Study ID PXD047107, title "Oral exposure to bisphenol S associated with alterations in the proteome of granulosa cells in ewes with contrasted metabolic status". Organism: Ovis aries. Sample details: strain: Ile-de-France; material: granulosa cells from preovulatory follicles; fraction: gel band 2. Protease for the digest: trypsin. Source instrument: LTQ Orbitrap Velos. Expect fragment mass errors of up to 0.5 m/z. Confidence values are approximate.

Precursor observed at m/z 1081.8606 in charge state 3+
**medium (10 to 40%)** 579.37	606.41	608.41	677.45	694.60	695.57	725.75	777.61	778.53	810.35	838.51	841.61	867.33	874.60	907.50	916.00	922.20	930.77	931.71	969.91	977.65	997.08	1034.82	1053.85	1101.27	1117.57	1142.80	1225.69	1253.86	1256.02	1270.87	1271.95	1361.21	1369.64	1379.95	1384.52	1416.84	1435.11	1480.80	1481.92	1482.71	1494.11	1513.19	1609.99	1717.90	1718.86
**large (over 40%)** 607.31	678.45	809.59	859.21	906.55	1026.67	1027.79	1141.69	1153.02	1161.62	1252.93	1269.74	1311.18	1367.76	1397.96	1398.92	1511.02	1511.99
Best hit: QQTEHAVEGDC[+71.0371]DIHVLKQDGQFSVLFTK (70%) / anything else (30%)
Interpreted peaks:
1026.67 y9
1511.02 y13
1269.74 y11
607.31 y5
1511.99 y13+i
1397.96 y12
1027.79 y9+i
1141.69 y10
1142.80 y10+i
841.61 y7
930.77 y16^2
1384.52 b12
677.45 b6-H2O or y6-NH3
1609.99 y14
608.41 y5+i
1270.87 y11+i
695.57 b6
606.41 b5-H2O
694.60 y6
867.33 b15^2
1225.69 y21^2